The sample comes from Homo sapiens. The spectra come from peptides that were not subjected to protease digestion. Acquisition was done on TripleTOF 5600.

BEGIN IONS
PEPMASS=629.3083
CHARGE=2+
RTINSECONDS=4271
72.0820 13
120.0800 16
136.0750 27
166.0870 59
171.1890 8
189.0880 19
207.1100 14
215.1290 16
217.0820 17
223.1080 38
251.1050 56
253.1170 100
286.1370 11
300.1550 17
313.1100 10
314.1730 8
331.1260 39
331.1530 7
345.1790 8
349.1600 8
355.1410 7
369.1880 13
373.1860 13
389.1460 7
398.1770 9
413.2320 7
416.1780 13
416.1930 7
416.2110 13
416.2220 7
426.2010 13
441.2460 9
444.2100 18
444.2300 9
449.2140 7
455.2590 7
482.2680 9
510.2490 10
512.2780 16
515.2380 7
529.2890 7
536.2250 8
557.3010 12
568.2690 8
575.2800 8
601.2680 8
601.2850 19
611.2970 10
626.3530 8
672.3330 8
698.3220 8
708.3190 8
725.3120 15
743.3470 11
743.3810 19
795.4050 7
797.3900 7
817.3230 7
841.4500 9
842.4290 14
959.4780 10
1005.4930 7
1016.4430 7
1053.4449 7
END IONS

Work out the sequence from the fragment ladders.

Precursor at m/z 629.3083 and 2+, hence neutral mass 1256.602 Da.

y ladder, read from the C-terminal end, beginning with water plus a proton (19.018):
y1 166.0870: +147.0692 = F
y2 253.1170: +87.0300 = S
y3 416.1780: +163.0610 = Y
From the end of the y ladder to the whole peptide (MH+): 841.43 = a gap of unknown composition

The b ladder begins at 1.007 (a proton) and is read from the N-terminus:
b2 217.0820: +216.0747 = tentatively C + L/I, or D + T, or E + S, order unknown
b3 331.1260: +114.0440 = N
b4 444.2100: +113.0840 = L/I
b5 557.3010: +113.0910 = L/I
b6 672.3330: +115.0320 = D
b8 842.4290: +170.0960 = tentatively A + V, or G + L/I, order unknown
b9 1005.4930: +163.0640 = Y
From the final b ion to the full peptide (MH+, water subtracted): 234.11 = tentatively A + Y, or F + S, or H + P, order unknown

Together the steps give <gap 216.0747>NLLD<gap 170.0960>YSF, with each open stretch written as its mass. Any L could be I.

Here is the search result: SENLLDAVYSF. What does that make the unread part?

216.0747 = SE (calculated 216.075)
170.0960 = AV (calculated 170.106)
Peptide mass: 1256.592 Da (calculated).

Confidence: 99%
Annotation: imm(V) at 72.0820, imm(F) at 120.0800, imm(Y) at 136.0750, y1 at 166.0870, a2 at 189.0880, b2 at 217.0820, int(YS-28) at 223.1080, int(YS) at 251.1050, y2 at 253.1170, int(LDA) at 300.1550, b3-18 at 313.1100, b3 at 331.1260, y3-18 at 398.1770, y3 at 416.1780, b4-18 at 426.2010, b4 at 444.2100, b5 at 557.3010, y5-18 at 568.2690, b6 at 672.3330, b7 at 743.3470, b8 at 842.4290, b9 at 1005.4930